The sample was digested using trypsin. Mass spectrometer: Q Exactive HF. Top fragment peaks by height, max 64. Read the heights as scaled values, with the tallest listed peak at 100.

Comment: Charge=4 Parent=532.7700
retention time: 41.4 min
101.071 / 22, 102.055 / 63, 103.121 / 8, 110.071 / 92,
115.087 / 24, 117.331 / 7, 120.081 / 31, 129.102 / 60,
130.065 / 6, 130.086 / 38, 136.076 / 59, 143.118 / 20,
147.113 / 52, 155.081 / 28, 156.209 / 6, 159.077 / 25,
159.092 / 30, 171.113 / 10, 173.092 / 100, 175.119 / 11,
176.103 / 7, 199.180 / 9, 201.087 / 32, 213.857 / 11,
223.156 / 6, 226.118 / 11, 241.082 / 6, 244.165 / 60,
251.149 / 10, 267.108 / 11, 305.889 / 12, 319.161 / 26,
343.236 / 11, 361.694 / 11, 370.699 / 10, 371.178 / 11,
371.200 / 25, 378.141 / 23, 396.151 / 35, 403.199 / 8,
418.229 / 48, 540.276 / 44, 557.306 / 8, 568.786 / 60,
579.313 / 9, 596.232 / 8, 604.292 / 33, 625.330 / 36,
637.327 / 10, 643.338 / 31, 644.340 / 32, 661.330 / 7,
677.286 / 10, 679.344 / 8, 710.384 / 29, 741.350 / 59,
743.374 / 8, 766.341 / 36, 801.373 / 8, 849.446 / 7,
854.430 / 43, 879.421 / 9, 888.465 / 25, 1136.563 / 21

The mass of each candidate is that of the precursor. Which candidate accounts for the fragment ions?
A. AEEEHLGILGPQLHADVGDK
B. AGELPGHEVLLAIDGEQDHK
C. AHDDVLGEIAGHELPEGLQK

It is A, AEEEHLGILGPQLHADVGDK. b and y ions with a match: 19 for A, 2 for B and 2 for C.

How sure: very high
Fragment assignments: imm. Q 101.07 | imm. E 102.06 | imm. H 110.07 | y1-18 129.10 | y1-17 130.09 | internal LG-28 143.12 | y1 147.11 | internal GP 155.08 | internal LG 171.11 | a2 173.09 | b2 201.09 | internal HL-28 223.16 | internal PQ 226.12 | internal HL 251.15 | internal EH 267.11 | y3 319.16 | y7^2+ 371.18 | internal EEH-18 378.14 | internal EEH 396.15 | y4 418.23 | y10^2+ 540.28 | y16^3+ 557.31 | y11^2+ 568.79 | b5 596.23 | y6 604.29 | y12^2+ 625.33 | y18^3+ 643.34 | b19^3+ 661.33 | y14^2+ 710.38 | y7 741.35 | b7 766.34 | y8 854.43 | b8 879.42 | y11 1136.56